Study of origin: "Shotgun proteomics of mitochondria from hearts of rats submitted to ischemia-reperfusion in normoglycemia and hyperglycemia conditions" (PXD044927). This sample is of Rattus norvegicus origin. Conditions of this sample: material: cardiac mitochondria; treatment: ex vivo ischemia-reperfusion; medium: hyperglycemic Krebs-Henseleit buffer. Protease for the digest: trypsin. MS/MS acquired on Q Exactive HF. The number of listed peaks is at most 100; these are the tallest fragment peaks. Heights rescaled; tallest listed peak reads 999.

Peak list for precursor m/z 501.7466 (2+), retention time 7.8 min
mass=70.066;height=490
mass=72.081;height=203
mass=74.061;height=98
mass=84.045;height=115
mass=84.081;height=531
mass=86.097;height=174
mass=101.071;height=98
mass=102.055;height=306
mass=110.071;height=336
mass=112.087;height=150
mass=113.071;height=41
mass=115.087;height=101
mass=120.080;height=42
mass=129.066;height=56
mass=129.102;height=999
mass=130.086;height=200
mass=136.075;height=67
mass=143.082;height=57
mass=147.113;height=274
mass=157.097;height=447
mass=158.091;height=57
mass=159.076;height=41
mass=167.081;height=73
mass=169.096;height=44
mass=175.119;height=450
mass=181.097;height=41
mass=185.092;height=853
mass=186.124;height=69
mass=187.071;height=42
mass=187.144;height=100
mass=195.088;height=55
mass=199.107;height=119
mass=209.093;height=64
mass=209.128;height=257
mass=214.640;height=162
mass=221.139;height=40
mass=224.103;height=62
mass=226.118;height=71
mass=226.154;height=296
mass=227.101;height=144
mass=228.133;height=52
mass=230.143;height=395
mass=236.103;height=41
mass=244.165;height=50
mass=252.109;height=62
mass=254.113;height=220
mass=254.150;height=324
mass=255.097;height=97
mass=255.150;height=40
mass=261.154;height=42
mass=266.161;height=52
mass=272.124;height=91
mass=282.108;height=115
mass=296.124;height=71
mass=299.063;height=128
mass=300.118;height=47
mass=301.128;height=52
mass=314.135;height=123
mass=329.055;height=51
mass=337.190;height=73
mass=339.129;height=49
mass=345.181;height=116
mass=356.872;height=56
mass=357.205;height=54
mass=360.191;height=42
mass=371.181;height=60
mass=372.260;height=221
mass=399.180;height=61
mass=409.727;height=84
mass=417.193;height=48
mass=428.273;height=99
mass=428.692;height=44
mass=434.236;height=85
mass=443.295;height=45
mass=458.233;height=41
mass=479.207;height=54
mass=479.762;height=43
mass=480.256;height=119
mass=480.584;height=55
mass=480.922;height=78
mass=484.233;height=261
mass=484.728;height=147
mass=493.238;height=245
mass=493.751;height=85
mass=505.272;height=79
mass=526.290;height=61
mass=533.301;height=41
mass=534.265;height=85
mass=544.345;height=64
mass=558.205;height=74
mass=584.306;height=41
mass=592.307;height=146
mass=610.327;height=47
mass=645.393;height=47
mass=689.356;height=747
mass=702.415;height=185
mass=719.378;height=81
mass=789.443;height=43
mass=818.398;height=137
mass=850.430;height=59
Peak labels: 175.119 [y1], 434.236 [y4], 505.272 [y5], 592.307 [y6], 689.356 [y7], 345.181 [y7++], 818.398 [y8], 458.233 [y9++], 185.092 [b2], 314.135 [b3], 158.091 [y1-NH3], 167.081 [b2-H2O], 296.124 [b3-H2O], 157.097 [a2], 70.066 [immonium P], 74.061 [immonium T], 84.045 [immonium E-H2O], 102.055 [immonium E], 112.087 [immonium R-NH3]
Sequence: SPEPSAATSR 99%
Molecular formula: C40H67N13O17 | Theoretical neutral mass: 1001.4778 Da | Protein match: Striated muscle-specific serine/threonine-protein kinase (Speg, Q63638) | Observed mass: 1001.479 Da